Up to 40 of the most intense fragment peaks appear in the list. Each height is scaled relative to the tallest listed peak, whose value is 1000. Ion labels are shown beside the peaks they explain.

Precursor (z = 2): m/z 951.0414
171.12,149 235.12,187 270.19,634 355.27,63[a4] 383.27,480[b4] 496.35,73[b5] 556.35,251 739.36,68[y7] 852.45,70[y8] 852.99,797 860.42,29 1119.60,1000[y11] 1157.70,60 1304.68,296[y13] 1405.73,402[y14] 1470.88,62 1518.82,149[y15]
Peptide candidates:
#1 AVVIITGQPGILSGGYDLK - 85%
#2 none of these - 15%
Modifications: none; Formula: C87H145N21O26; Mass error: +0.7 ppm; Backbone bonds with an ion: 6 of 18; Measured neutral mass: 1900.068 Da; Stretches of unproven order: A1-I4, G7-Q8, P9-I11, S13-K19

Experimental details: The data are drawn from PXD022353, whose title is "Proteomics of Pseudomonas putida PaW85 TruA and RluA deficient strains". In terms of species, the sample is from Pseudomonas putida KT2440. Recorded for this sample: strain: PaW85 (KT2440 isogenic); material: whole cells; genotype: truA deletion; medium: M9 glucose + casamino acids; time: mid-log phase. Protein cleavage by trypsin. The peptides were measured on LTQ Orbitrap XL.